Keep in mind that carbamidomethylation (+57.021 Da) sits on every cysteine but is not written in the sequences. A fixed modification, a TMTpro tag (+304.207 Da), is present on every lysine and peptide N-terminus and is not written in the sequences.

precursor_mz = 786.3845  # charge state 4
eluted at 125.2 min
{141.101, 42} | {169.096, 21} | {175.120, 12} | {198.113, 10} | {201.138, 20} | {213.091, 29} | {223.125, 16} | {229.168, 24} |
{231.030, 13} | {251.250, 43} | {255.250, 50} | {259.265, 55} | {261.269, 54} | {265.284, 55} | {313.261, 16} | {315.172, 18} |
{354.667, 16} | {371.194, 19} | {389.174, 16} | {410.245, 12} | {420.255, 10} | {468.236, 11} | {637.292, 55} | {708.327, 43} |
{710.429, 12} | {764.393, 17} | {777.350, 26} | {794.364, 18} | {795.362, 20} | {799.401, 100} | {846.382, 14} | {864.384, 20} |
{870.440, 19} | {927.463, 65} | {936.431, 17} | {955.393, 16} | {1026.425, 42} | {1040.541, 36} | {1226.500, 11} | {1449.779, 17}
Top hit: DCGASCAAEPDAALPAQLLGAPQSASGPR - 90%
Mods: only the fixed ones
Elemental formula: C124[13C]7H213N37[15N]2O46S2
Monoisotopic mass: 3141.5144 Da
Precursor error: -1.7 ppm
Explained intensity: 49%
Cleavages seen: 12 of 28
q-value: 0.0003
From protein: procollagen-proline 3-dioxygenase (P3h3, A0A8C2LBU3)
Protein positions: 79-107
Order taken from the database: D1-G3, A8-E9, P10-L14, P15-L18, P22-P28
Ion assignments: 799.401 -> y8; 927.463 -> y10; 637.292 -> b3; 708.327 -> b4; 141.101 -> internal-PA-CO; 1026.425 -> b7; 1040.541 -> y11; 777.350 -> b5-H2O; 169.096 -> internal-PA; 795.362 -> b5; 371.194 -> internal-DAAL; 870.440 -> y9; 1449.779 -> y15; 955.393 -> b6; 175.120 -> y1; 1226.500 -> b9

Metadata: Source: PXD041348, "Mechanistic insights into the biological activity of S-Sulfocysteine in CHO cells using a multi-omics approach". Species of origin: Cricetulus griseus. Sample details: run type: fraction series; strain: CHO-K1 GS; material: cells; extract: tryptic peptides, high pH reversed-phase fraction; fraction: fraction 2. Proteolysis was carried out with trypsin. The data come from timsTOF Pro.